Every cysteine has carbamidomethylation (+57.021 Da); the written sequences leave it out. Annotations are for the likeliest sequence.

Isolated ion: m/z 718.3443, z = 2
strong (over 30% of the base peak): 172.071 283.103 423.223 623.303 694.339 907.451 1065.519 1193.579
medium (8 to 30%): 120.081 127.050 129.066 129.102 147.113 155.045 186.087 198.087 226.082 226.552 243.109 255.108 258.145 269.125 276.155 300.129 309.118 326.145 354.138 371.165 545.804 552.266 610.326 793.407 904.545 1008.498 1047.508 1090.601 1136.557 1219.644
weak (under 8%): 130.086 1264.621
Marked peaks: {"120.081": "immonium F", "129.066": "internal-AG", "129.102": "y1-H2O", "130.086": "y1-NH3", "147.113": "y1", "155.045": "b2-NH3", "172.071": "b2", "186.087": "internal-NA", "226.082": "b3-NH3", "243.109": "b3", "258.145": "y2-H2O", "276.155": "y2", "283.103": "b4-NH3", "300.129": "b4", "354.138": "b5-NH3", "371.165": "b5", "423.223": "y3", "552.266": "y4", "623.303": "y5", "694.339": "y6", "793.407": "y7", "907.451": "y8", "1008.498": "y9", "1047.508": "y10-H2O", "1065.519": "y10", "1136.557": "y11", "1193.579": "y12", "1264.621": "y13"}
Interpretation: GNAGAGTNVAAEFEK (confident)
Modifications: none | Monoisotopic mass: 1434.6739 Da | Error: +0.1 ppm | Explained intensity: 80% | Cleavages seen: 13 of 14 | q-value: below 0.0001 | Protein match: CRISPR system Cms protein Csm2 (Ferpe_1553, H9UDM7) | Protein positions: 8-22 | Cleavage: one end was not made by the enzyme | Residues whose order the peaks leave open: G1-N2

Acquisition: This sample is of Fervidobacterium pennivorans DSM 9078 origin. Recorded for this sample: strain: DSM 9078; genome: CP003260. The digestion used trypsin. The spectra were recorded on Orbitrap Exploris 480.